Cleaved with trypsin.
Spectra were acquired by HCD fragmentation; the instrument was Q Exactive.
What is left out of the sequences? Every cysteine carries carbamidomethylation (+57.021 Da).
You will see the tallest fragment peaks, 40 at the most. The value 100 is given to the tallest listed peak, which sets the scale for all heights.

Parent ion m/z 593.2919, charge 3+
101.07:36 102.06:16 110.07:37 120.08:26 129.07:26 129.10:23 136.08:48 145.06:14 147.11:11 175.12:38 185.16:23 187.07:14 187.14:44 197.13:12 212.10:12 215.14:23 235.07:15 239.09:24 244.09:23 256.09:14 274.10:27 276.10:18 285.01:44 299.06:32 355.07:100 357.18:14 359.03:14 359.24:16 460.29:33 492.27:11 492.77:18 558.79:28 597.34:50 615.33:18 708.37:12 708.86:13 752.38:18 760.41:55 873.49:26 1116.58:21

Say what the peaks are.
101.07: a2
102.06: imm. E
110.07: imm. H
129.07: b2
136.08: imm. Y
145.06: int(SG)
175.12: y1
187.07: int(GE)
187.14: int(TL-CO)
197.13: int(TL-H2O)
212.10: b3-CH4SO
215.14: int(TL)
235.07: int(M(ox)S)
244.09: int(DQ)
256.09: int(SGE-H2O)
274.10: int(SGE)
276.10: b3
357.18: int(IDQ)
359.24: y3
460.29: y4
492.27: y8-H2O²⁺
492.77: y8-NH3²⁺
558.79: y9²⁺
597.34: y5
615.33: y10²⁺
708.37: y12²⁺
708.86: y12²⁺+i
760.41: y6
873.49: y7
1116.58: y9

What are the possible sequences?
1) GAM(ox)SGEIDQLYHTLAR [0.99]

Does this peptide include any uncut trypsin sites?
None.